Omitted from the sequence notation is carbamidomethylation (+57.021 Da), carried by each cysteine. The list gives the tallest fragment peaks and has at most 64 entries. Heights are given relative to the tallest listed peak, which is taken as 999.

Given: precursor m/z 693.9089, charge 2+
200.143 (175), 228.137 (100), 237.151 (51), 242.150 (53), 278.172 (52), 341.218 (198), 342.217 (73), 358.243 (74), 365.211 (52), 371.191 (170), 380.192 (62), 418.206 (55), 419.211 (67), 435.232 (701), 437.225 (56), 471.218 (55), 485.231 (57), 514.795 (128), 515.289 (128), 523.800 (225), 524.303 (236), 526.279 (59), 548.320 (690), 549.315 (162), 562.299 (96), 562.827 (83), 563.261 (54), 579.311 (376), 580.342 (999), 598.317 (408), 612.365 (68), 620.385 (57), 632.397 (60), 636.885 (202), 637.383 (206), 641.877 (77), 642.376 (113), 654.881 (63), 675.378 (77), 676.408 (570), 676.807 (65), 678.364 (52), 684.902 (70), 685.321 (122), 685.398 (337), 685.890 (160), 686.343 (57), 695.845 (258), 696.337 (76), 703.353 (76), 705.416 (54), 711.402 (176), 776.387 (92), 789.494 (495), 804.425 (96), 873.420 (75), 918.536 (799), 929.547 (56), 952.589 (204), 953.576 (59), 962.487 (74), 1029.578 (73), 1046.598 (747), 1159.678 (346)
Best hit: NILQELKLPYR - near certain, 99%
Calculated mass: 1385.8031 Da; Precursor error: +0.1 ppm; Intensity explained: 70%; Bond coverage: 8 of 10; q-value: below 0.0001; Order not shown by the fragments: P9-R11
Assignments:
| m/z | ion |
|---|---|
| 435.232 | y3 |
| 548.320 | y4 |
| 676.408 | y5 |
| 789.494 | y6 |
| 918.536 | y7 |
| 1046.598 | y8 |
| 523.800 | y8++ |
| 1159.678 | y9 |
| 580.342 | y9++ |
| 636.885 | y10++ |
| 228.137 | b2 |
| 341.218 | b3 |
| 598.317 | b5 |
| 711.402 | b6 |
| 952.589 | b8 |
| 418.206 | y3-NH3 |
| 1029.578 | y8-NH3 |
| 514.795 | y8-H2O++ |
| 515.289 | y8-NH3++ |
| 684.902 | parent-H2O++ |
| 685.398 | parent-NH3++ |
| 242.150 | int LQ |
| 371.191 | int LQE |
| 524.303 | y8++ M+1 |
| 637.383 | y10++ M+1 |

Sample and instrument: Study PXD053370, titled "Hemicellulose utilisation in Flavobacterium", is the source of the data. The sample derives from Flavobacterium sp. F52. Sample details: strain: DSM2064 (UW101); material: whole cells; medium: minimal A medium with glucose. Proteins were subjected to digestion with trypsin. MS/MS acquired on Orbitrap Fusion.